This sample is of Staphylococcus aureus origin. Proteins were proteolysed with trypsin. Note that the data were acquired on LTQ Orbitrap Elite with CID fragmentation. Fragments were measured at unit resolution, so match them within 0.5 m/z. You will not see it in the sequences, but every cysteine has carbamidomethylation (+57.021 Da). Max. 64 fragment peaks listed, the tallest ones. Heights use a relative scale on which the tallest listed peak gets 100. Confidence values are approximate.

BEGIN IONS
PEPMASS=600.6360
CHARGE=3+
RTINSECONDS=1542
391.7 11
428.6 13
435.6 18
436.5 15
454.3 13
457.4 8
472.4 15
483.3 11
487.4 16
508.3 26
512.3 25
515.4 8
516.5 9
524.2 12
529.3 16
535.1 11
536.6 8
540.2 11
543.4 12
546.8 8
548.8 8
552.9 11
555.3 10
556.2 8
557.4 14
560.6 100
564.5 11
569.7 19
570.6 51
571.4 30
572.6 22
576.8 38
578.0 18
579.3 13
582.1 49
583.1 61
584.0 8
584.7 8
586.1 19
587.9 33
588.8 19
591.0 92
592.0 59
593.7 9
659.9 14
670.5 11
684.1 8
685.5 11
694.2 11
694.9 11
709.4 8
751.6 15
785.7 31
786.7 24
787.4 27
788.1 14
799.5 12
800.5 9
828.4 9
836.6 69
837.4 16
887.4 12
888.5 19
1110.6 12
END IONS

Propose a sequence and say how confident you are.
#1 KVADFEPTIESAAEHR (0.99)

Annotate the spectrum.
512.3,y4
583.1,y5
670.5,y6
799.5,y7
1110.6,y10
694.2,y12^2+
751.6,y13^2+
836.6,y15^2+
787.4,b7
888.5,b8
584.0,y5 isotope

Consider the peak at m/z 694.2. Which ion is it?
Assignment for m/z 694.2: y12^2+, i.e. the last 12 residues (FEPTIESAAEHR), charge 2+.

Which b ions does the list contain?
b7 and b8.

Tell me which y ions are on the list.
y4, y5, y6, y7, y10, y12, y13 and y15.

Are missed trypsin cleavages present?
Total missed: 1 (after K1).